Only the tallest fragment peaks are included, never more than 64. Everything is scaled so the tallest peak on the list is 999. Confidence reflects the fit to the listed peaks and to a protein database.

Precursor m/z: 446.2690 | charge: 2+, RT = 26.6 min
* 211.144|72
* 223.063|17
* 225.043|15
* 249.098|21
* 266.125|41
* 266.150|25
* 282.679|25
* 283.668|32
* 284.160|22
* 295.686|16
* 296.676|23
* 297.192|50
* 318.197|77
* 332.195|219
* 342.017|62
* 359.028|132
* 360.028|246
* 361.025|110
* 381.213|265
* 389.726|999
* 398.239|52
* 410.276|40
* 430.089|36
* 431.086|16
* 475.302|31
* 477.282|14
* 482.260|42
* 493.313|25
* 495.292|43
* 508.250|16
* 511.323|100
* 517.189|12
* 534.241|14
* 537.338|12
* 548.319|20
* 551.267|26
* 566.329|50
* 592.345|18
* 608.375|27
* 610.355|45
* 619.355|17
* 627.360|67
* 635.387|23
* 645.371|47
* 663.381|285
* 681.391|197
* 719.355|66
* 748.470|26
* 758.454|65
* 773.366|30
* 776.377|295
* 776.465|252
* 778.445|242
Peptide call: IPAKTPPAP [99%]
Modifications: none | Calculated monoisotopic mass: 890.5226 Da | Precursor error: +1.0 ppm | Intensity explained: 67% | Bond coverage: 7 of 8 | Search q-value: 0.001 | Organism: Homo sapiens | Measured neutral mass: 890.523 Da
Identified fragments:
* 211.144|72 <b2>
* 223.063|17 <?>
* 225.043|15 <?>
* 249.098|21 <?>
* 266.125|41 <?>
* 266.150|25 <y3-H2O>
* 282.679|25 <?>
* 283.668|32 <?>
* 284.160|22 <y3>
* 295.686|16 <b6-H2O²⁺>
* 296.676|23 <y6-H2O²⁺>
* 297.192|50 <internal PAK>
* 318.197|77 <?>
* 332.195|219 <y7-H2O²⁺>
* 342.017|62 <?>
* 359.028|132 <?>
* 360.028|246 <?>
* 361.025|110 <?>
* 381.213|265 <y4>
* 389.726|999 <y8²⁺>
* 398.239|52 <internal PAKT>
* 410.276|40 <b4>
* 430.089|36 <?>
* 431.086|16 <?>
* 475.302|31 <?>
* 477.282|14 <?>
* 482.260|42 <y5>
* 493.313|25 <b5-H2O>
* 495.292|43 <internal PAKTP>
* 508.250|16 <?>
* 511.323|100 <b5>
* 517.189|12 <?>
* 534.241|14 <?>
* 537.338|12 <?>
* 548.319|20 <?>
* 551.267|26 <?>
* 566.329|50 <?>
* 592.345|18 <y6-H2O>
* 608.375|27 <b6>
* 610.355|45 <y6>
* 619.355|17 <?>
* 627.360|67 <?>
* 635.387|23 <?>
* 645.371|47 <?>
* 663.381|285 <y7-H2O>
* 681.391|197 <y7>
* 719.355|66 <?>
* 748.470|26 <a8>
* 758.454|65 <b8-H2O>
* 773.366|30 <?>
* 776.377|295 <?>
* 776.465|252 <b8>
* 778.445|242 <y8>

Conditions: Biological source: Homo sapiens. Cleavage enzyme: trypsin. Which instrument and fragmentation? Orbitrap Exploris 480 and HCD.